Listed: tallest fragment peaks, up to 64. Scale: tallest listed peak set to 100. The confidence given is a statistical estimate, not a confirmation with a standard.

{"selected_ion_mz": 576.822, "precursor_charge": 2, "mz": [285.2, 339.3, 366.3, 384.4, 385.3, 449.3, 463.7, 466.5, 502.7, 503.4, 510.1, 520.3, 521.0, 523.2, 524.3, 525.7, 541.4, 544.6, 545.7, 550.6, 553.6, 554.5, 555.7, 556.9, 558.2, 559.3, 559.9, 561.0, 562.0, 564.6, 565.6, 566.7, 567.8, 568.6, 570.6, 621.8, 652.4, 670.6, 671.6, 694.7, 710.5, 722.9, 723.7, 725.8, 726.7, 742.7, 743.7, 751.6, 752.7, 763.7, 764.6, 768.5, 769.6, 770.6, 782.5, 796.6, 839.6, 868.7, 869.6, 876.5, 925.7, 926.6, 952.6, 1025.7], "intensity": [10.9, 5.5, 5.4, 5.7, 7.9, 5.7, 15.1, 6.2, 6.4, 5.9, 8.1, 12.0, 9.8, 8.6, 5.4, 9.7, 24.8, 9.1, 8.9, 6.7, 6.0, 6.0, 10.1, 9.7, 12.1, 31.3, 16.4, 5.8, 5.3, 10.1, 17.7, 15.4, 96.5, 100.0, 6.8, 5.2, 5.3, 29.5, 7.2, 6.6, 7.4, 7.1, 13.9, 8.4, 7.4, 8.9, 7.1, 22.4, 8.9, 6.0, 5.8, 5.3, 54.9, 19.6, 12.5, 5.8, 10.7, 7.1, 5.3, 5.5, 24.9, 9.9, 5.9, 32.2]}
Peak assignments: y3 at 385.3, y5 at 541.4, y6 at 670.6, y7 at 769.6, y8 at 868.7, y9 at 925.7, y9++ at 463.7, b3 at 285.2, b4 at 384.4, b8 at 768.5, b9 at 869.6, b4-H2O at 366.3, prec-H2O++ at 567.8, y6 M+1 at 671.6, y7 M+1 at 770.6, y9 M+1 at 926.6
Putative IDs: {"INGVVEGVTHK": "99%"}
Modifications: none; Molecular formula: C50H85N15O16; Calculated monoisotopic mass: 1151.6299 Da; Share of listed intensity explained: 37%; Backbone bonds with an ion: 7 of 10; From protein: V-type proton ATPase subunit C (SELMODRAFT_111716, D8S9Y0); Residues: 65-75; Taxon: Selaginella moellendorffii; Precursor neutral mass: 1151.629 Da; Order not fixed by the main ion series: I1-N2, G7-V8, H10-K11

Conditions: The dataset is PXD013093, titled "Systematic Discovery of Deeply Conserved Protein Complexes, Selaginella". Sample species: Selaginella moellendorffii. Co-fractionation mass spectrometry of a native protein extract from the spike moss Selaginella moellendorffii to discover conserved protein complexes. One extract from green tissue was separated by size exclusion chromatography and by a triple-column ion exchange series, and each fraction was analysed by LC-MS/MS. Conditions of this sample: run type: fraction series; material: green tissue; extract: native protein extract, size exclusion chromatography; fraction: SEC fraction 05. The digesting enzyme was trypsin. Data acquired on Orbitrap Fusion Lumos. The fragment scans are low resolution (about ±0.5 m/z).